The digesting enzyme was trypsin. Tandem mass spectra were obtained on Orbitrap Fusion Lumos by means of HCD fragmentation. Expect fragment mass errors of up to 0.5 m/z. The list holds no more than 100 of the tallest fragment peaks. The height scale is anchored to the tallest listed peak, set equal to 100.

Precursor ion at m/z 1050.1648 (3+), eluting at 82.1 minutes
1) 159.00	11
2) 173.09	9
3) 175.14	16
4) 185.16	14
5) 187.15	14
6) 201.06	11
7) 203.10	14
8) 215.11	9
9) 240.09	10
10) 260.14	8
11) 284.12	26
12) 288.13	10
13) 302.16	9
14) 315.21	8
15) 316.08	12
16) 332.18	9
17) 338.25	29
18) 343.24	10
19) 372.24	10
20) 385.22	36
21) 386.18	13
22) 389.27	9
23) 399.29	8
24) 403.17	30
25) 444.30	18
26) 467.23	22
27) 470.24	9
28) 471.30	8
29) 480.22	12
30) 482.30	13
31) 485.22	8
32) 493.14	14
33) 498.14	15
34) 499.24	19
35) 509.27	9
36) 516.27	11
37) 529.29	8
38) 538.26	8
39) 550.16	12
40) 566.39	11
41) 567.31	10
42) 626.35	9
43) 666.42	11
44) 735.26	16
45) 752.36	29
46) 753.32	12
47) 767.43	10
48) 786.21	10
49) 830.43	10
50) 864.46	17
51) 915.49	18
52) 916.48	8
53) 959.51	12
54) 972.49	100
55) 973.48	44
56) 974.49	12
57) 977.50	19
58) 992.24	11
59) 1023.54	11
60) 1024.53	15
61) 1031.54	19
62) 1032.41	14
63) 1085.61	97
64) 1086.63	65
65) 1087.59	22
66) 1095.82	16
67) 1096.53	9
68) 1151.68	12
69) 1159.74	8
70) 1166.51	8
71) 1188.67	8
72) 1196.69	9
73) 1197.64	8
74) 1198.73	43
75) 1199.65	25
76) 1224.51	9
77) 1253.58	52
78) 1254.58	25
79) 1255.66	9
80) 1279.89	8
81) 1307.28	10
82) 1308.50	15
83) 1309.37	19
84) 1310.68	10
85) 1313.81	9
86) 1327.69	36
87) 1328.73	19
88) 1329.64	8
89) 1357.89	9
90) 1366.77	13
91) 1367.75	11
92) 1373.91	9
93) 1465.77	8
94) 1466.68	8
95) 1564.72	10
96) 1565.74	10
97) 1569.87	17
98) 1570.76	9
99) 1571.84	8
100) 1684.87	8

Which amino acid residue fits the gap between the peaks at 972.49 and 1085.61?
With a residue mass of 113.08, leucine or isoleucine (L/I) matches the gap of 113.12.

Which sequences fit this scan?
DSVTLQWEKPEC[Trioxidation]DGGKEILGYWVEYR
Estimated confidence: 0.85

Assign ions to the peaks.
159.00 immonium W; 175.14 y1; 203.10 b2; 284.12 b3-H2O; 302.16 b3; 338.25 y2; 385.22 b4-H2O; 386.18 b4-H2O isotope; 403.17 b4; 467.23 y3; 516.27 b5; 566.39 y4; 626.35 b6-H2O; 752.36 y5; 753.32 y5 isotope; 830.43 b7; 915.49 y6; 916.48 y6 isotope; 959.51 b8; 972.49 y7; 973.48 y7 isotope; 1031.54 y17^2; 1085.61 y8; 1086.63 y8 isotope; 1095.82 y18^2; 1198.73 y9; 1199.65 y9 isotope; 1310.68 y10-NH3; 1313.81 b11; 1327.69 y10; 1328.73 y10 isotope; 1373.91 y22^2; 1569.87 y13; 1570.76 y13 isotope; 1684.87 y14

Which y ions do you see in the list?
y1, y2, y3, y4, y5, y6, y7, y8, y9, y10, y13, y14, y17, y18 and y22.

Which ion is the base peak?
m/z 972.49 is identified as y7, representing the last 7 residues (GYWVEYR), charge 1+.